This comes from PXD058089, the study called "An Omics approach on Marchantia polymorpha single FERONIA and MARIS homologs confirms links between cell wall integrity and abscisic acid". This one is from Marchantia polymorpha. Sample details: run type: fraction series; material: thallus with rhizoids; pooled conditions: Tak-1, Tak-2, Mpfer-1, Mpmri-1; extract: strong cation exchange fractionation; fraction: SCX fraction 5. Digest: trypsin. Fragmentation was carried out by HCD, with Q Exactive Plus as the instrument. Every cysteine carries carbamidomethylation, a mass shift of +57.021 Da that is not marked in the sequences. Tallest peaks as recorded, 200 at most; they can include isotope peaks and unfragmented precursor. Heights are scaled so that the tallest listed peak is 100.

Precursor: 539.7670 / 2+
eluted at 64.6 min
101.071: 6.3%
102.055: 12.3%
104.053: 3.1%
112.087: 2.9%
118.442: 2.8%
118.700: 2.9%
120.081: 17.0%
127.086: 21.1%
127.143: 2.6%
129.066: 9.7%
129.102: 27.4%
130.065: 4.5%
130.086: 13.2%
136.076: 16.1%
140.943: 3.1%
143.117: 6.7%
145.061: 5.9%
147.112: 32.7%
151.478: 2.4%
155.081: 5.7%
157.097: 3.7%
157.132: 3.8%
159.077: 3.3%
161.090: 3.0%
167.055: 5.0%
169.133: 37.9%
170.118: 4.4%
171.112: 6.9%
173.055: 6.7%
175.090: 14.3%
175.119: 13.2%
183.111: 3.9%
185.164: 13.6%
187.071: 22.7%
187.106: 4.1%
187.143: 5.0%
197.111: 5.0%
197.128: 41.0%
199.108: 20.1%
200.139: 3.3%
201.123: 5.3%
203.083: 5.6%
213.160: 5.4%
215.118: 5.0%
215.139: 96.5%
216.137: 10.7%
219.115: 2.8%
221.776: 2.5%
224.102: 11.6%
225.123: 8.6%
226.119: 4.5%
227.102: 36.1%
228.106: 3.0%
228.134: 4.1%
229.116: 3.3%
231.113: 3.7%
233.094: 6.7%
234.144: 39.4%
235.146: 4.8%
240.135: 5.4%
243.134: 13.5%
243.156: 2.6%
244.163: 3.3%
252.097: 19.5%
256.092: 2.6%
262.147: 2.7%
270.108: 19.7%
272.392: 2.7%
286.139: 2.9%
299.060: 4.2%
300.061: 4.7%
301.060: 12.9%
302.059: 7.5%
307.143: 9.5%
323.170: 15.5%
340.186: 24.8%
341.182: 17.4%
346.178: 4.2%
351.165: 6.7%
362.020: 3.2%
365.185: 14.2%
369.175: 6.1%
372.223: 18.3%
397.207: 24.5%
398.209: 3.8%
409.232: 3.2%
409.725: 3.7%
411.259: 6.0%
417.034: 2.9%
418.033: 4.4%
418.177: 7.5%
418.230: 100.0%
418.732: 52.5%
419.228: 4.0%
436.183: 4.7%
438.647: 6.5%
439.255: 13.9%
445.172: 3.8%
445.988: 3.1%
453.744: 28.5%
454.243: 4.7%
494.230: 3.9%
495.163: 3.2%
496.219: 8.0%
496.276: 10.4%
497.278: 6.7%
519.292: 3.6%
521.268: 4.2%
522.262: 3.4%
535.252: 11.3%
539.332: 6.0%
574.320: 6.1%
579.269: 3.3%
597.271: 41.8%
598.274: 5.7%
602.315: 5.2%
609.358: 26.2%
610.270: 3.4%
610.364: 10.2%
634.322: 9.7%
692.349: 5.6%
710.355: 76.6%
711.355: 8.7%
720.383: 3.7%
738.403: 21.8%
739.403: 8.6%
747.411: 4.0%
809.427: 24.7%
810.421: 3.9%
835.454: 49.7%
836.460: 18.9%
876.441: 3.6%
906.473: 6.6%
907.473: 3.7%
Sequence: DGPVLTMMSK, 0.99
PTMs: none | Molecular formula: C45H79N11O15S2 | Theoretical neutral mass: 1077.5199 Da | Cleavages seen: 8 of 9 | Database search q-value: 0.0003 | Observed mass: 1077.519 Da
Marked peaks:
104.053  imm. M
129.102  y1-H2O+
130.086  y1-NH3+
145.061  a2+
147.112  y1+
173.055  b2+
216.137  y2-H2O+
234.144  y2+
235.146  y2+ isotope
252.097  b3-H2O+
270.108  b3+
341.182  a4+
346.178  int LTM
351.165  b4-H2O+
365.185  y3+
369.175  b4+
411.259  int PVLT
453.744  y8++
454.243  y8++ isotope
496.219  y4+
597.271  y5+
598.274  y5+ isotope
692.349  y6-H2O+
710.355  y6+
711.355  y6+ isotope
809.427  y7+
906.473  y8+
907.473  y8+ isotope